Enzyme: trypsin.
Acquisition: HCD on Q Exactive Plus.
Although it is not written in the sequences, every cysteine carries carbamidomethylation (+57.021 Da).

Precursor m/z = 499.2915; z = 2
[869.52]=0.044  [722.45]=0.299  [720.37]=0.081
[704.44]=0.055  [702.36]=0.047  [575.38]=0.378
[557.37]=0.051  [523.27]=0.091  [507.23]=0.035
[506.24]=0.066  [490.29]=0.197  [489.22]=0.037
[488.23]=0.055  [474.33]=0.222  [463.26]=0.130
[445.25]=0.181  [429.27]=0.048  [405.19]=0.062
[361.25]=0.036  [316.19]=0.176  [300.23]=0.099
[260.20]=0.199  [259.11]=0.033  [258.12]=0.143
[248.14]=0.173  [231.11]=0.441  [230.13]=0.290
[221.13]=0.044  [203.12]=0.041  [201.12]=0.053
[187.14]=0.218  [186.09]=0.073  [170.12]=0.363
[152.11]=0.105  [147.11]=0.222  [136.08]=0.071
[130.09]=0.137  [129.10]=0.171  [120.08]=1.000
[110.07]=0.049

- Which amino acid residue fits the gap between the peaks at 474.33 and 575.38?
  Delta = 101.05; match: threonine (T) (residue mass 101.05).

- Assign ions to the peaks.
  * 147.11 = y1
* 260.20 = y2
* 474.33 = y3
* 575.38 = y4
* 722.45 = y5
* 869.52 = y6
* 129.10 = y1-H2O
* 130.09 = y1-NH3
* 557.37 = y4-H2O
* 704.44 = y5-H2O
* 258.12 = b2-H2O
* 405.19 = b3-H2O
* 506.24 = b4-H2O
* 720.37 = b5-H2O
* 248.14 = a2
* 490.29 = parent-H2O^2
* 316.19 = internal-TK[hydroxyisobutyryl]
* 429.27 = internal-TK[hydroxyisobutyryl]I
* 445.25 = internal-FTK[hydroxyisobutyryl]-H2O
* 463.26 = internal-FTK[hydroxyisobutyryl]
* 120.08 = imm. F

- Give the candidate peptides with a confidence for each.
  1. QFFTK[hydroxyisobutyryl]IK 90%

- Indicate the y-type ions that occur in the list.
  y1, y2, y3, y4, y5 and y6.